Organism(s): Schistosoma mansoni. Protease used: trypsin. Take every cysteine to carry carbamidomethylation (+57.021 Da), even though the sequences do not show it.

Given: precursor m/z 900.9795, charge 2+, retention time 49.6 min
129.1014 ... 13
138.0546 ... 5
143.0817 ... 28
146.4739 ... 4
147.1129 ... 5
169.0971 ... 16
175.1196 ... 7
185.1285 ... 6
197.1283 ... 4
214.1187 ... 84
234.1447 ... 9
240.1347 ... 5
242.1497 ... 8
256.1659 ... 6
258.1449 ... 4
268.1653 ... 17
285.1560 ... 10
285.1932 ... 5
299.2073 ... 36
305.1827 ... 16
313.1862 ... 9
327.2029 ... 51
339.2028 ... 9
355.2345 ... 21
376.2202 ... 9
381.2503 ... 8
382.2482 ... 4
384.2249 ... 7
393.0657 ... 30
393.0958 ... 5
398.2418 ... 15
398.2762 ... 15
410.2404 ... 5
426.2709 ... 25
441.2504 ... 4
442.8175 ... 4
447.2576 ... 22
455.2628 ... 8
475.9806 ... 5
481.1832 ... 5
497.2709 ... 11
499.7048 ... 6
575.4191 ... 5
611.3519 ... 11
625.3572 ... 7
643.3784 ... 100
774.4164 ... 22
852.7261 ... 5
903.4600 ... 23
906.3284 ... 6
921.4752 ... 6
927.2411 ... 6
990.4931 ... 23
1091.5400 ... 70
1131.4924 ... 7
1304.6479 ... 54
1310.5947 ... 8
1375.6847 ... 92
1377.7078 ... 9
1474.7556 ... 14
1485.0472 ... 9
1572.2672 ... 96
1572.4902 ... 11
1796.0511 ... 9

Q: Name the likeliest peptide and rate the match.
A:
1) AAALVAGGVTSEMPVAAASK, probability 99%

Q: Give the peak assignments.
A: 129.1014 y1-H2O, 143.0817 b2, 147.1129 y1, 185.1285 int(AL), 197.1283 int(PV), 214.1187 b3, 234.1447 y2, 240.1347 int(GVT-H2O), 242.1497 int(VAA), 256.1659 int(AAL), 258.1449 int(GVT), 268.1653 int(PVA), 285.1560 int(VAGG), 299.2073 a4, 305.1827 y3, 313.1862 int(VAAA), 327.2029 b4, 339.2028 int(PVAA), 355.2345 int(AALV), 376.2202 y4, 398.2762 a5, 410.2404 int(PVAAA), 426.2709 b5, 447.2576 y5, 497.2709 int(PVAAAS), 611.3519 b8, 643.3784 y7, 774.4164 y8, 903.4600 y9, 990.4931 y10, 1091.5400 y11, 1304.6479 y14, 1375.6847 y15, 1474.7556 y16

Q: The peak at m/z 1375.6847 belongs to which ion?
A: For m/z 1375.6847, the assignment is y15: the last 15 residues (AGGVTSEMPVAAASK), charge 1+.

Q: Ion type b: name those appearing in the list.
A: b2, b3, b4, b5 and b8.

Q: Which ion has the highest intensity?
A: The m/z 643.3784 peak is y7, meaning the last 7 residues (PVAAASK), charge 1+.

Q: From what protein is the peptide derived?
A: Adducin related protein (A0A3Q0KCL7), residues 653 to 672 (not unique: other genes encoding it, 1).